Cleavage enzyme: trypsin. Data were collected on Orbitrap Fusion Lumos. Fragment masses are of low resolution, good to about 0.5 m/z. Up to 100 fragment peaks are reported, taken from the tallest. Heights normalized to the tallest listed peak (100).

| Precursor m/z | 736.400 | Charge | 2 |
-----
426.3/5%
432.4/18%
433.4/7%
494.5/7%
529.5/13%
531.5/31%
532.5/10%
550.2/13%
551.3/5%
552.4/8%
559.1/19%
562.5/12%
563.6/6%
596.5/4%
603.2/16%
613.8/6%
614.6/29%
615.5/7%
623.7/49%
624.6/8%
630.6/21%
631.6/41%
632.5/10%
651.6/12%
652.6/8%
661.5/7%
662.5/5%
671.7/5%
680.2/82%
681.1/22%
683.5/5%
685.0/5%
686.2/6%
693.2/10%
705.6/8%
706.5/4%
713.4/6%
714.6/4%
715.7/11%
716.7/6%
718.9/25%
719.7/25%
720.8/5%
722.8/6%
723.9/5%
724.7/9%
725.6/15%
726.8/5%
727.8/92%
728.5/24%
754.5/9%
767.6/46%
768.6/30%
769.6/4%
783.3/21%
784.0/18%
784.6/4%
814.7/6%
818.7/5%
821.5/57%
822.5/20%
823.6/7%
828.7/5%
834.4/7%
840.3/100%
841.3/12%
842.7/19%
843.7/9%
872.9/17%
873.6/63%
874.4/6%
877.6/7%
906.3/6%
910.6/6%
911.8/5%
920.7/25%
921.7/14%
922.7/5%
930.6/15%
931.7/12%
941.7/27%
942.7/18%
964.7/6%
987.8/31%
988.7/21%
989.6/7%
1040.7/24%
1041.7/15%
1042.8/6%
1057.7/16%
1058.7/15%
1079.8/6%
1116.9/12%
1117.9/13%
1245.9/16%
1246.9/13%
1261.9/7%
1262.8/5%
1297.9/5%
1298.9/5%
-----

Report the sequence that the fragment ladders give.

In neutral form, the 2+ precursor at m/z 736.400 has a mass of 1470.785 Da.

With water plus a proton (19.018) as the starting point, the y ladder from the C-terminus reads:
y 432.4: +413.4 = a gap, not read here
y 531.5: +99.1 = V
y 630.6: +99.1 = V
y 767.6: +137.0 = H
y 930.6: +163.0 = Y
y 987.8: +57.2 = G
y 1116.9: +129.1 = E
y 1245.9: +129.0 = E
Interval from the last y ion to the full peptide (MH+): 225.9 = a gap that fits E + P, or L/I + L/I (order open)

b ladder from the N-terminus, baseline proton = 1.007:
b 705.6: +704.6 = a gap, not read here
b 842.7: +137.1 = H
b 941.7: +99.0 = V
b 1040.7: +99.0 = V
b 1297.9: +257.2 = a gap that fits A + W, or E + K/Q, or R + T (order open)
Spacing between the final b ion and MH+ minus water: 155.9 = R

Reading, N- to C-terminus: [gap 225.9]EEGYHVV[gap 257.2]R (unresolved stretches are given as masses).

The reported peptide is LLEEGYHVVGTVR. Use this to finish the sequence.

The gap of 225.9 is LL, calculated 226.168.
The gap of 257.2 is GTV, calculated 257.138.
Peptide mass: 1470.783 Da (calculated).

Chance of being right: 0.99
Fragment annotation:
727.8 → precursor-H2O^2+
680.2 → y12^2+
623.7 → y11^2+
767.6 → y7
531.5 → y5
987.8 → y9
768.6 → y7 M+1
941.7 → b8
1040.7 → b9
630.6 → y6
988.7 → y9 M+1
842.7 → b7
559.1 → y10^2+
432.4 → y4
942.7 → b8 M+1
1245.9 → y11
930.6 → y8
1041.7 → b9 M+1
1246.9 → y11 M+1
1116.9 → y10
532.5 → y5 M+1
843.7 → b7 M+1
705.6 → b6
494.5 → y9^2+
433.4 → y4 M+1
1079.8 → b10-H2O
1297.9 → b12
1298.9 → b12 M+1
706.5 → b6 M+1